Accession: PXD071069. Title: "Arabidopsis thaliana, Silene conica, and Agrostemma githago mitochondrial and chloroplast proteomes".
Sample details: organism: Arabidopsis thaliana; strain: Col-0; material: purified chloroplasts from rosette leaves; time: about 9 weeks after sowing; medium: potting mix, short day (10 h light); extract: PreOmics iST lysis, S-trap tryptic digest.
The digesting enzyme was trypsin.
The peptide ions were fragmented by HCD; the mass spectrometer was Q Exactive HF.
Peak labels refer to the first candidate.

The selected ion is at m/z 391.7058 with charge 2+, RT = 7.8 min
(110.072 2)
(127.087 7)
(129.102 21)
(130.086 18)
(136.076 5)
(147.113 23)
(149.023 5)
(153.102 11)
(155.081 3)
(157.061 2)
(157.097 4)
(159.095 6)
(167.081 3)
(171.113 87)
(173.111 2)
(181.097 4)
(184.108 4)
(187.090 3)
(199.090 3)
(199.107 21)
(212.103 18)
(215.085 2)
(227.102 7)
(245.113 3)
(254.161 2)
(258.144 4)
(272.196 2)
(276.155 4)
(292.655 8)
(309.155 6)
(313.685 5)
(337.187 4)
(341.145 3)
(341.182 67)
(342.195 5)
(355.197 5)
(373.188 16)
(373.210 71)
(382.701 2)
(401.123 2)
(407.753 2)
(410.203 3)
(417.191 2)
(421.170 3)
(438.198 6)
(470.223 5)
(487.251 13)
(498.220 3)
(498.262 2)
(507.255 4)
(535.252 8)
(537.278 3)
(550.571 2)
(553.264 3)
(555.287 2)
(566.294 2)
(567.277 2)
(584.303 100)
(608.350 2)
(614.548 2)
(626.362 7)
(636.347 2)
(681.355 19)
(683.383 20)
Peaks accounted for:
129.102,y1-H2O
130.086,y1-NH3
147.113,y1
171.113,a2
181.097,b2-H2O
184.108,int(PN-CO)
199.107,b2
212.103,int(PN)
227.102,int(PE)
258.144,y2-H2O
276.155,y2
292.655,y5^2+
309.155,int(PPN)
341.145,int(NPE)
341.182,y6^2+
355.197,y3-H2O
373.210,y3
382.701,p-H2O^2+
410.203,b4
438.198,int(PNPE)
470.223,y4-NH3
487.251,y4
507.255,b5
535.252,int(PPNPE)
566.294,y5-H2O
567.277,y5-NH3
584.303,y5
681.355,y6
Rank 1: TPPNPEK
How sure: 99%
Molecular formula: C34H55N9O12 | Monoisotopic mass: 781.3970 Da | Precursor mass error: +0.0 ppm | Matched intensity: 78% | Bonds covered: 6 of 6 | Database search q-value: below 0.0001 | Residues the ladder does not order: none